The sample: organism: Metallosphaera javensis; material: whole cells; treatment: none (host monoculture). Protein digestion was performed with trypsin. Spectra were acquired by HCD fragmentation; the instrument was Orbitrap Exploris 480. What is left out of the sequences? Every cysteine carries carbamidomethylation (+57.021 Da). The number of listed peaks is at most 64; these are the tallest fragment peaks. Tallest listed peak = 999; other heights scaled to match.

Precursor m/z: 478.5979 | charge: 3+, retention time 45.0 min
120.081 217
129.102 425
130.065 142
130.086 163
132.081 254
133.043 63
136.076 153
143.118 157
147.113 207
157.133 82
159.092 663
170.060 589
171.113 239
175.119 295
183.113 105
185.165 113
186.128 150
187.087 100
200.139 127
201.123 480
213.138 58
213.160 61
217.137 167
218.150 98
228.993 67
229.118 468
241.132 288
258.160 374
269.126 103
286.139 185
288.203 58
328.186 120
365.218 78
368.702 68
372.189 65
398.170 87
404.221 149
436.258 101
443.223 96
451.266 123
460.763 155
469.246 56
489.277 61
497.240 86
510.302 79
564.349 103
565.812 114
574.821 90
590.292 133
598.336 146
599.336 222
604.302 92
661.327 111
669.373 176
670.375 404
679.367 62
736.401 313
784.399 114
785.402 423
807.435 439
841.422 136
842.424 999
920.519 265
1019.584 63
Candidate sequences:
#1 WVEVLAGDKAFAK, probability 99%
Chemical formula: C68H104N16O18 | Intensity explained: 41% | Measured neutral mass: 1432.772 Da | Residues the ladder does not order: W1-V2
Peaks accounted for:
| m/z | ion |
|---|---|
| 120.081 | imm. F |
| 129.102 | y1-H2O |
| 130.086 | y1-NH3 |
| 147.113 | y1 |
| 159.092 | imm. W |
| 183.113 | y3 2+ |
| 200.139 | y2-H2O |
| 201.123 | y2-NH3 |
| 218.150 | y2 |
| 258.160 | a2 |
| 328.186 | internal VEV |
| 365.218 | y3 |
| 368.702 | y7 2+ |
| 372.189 | internal AGDK |
| 404.221 | y8 2+ |
| 436.258 | y4 |
| 460.763 | y9 2+ |
| 510.302 | y10 2+ |
| 564.349 | y5 |
| 565.812 | y11-H2O 2+ |
| 574.821 | y11 2+ |
| 679.367 | y6 |
| 736.401 | y7 |
| 807.435 | y8 |
| 920.519 | y9 |
| 1019.584 | y10 |